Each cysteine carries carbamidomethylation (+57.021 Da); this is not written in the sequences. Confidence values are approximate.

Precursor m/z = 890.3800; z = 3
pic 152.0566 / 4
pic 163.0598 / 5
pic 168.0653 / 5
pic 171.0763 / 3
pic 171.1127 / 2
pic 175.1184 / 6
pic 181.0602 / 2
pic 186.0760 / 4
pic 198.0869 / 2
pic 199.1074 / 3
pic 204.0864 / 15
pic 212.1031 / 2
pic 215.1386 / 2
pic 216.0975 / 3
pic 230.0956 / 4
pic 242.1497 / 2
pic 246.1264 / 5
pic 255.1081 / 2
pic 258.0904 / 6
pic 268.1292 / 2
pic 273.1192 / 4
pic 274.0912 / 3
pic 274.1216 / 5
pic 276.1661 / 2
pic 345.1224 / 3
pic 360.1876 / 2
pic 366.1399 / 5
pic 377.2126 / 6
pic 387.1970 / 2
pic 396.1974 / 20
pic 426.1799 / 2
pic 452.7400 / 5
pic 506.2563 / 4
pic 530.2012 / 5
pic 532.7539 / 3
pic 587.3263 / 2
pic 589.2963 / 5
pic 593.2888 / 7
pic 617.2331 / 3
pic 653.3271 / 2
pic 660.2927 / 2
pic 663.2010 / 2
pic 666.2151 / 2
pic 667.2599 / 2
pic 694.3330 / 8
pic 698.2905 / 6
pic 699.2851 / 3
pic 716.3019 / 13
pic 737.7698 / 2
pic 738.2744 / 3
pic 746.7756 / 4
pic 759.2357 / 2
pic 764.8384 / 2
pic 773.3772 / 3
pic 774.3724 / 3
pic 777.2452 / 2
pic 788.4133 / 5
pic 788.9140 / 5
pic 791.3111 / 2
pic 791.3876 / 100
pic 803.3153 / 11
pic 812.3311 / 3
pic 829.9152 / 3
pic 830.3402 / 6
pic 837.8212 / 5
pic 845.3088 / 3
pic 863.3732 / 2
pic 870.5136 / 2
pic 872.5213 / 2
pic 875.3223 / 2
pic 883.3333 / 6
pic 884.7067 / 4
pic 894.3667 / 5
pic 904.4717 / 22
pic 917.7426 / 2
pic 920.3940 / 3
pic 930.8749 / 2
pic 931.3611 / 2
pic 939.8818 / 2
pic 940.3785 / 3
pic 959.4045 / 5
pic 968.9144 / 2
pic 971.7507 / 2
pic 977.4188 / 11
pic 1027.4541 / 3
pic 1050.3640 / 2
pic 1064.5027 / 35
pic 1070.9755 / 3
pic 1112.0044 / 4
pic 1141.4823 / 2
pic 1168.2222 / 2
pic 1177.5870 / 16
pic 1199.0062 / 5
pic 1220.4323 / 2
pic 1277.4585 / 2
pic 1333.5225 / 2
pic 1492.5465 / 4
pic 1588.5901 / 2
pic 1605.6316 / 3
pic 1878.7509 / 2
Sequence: GTNPCSVNN[Deamidated]GDCSQLCLPTSETTR
Assignment confidence: 0.80
Competing matches: something unlisted (0.20)
Peak labels: y1+ (175.1184); y2+ (276.1661); y3+ (377.2126); y4+ (506.2563); y5+ (593.2888); y6+ (694.3330); y7+ (791.3876); y7++ (396.1974); y8+ (904.4717); y8++ (452.7400); y9+ (1064.5027); y9++ (532.7539); y10+ (1177.5870); y10++ (589.2963); y11++ (653.3271); y16++ (920.3940); y17++ (977.4188); y21++ (1199.0062); b3+ (273.1192); b5+ (530.2012); b6+ (617.2331); b7+ (716.3019); b8+ (830.3402); b12+ (1277.4585); b14+ (1492.5465); b15+ (1605.6316); b17+ (1878.7509); y3-NH3+ (360.1876); y7-H2O+ (773.3772); y20-H2O++ (1141.4823); b3-H2O+ (255.1081); b7-H2O+ (698.2905); b8-H2O+ (812.3311); b15-NH3+ (1588.5901); precursor-NH3+++ (884.7067); int PT-CO (171.1127); int TN-H2O (198.0869); int PT (199.1074); int NP (212.1031); int TN (216.0975); int PC-CO (230.0956); int QL (242.1497); int LC-CO (246.1264); int PC (258.0904); int LC (274.1216); int PCS (345.1224)

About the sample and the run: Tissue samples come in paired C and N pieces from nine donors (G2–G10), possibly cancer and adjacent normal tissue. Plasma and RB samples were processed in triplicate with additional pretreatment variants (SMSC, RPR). The proteins underwent trypsin digestion. Fragmentation technique: HCD.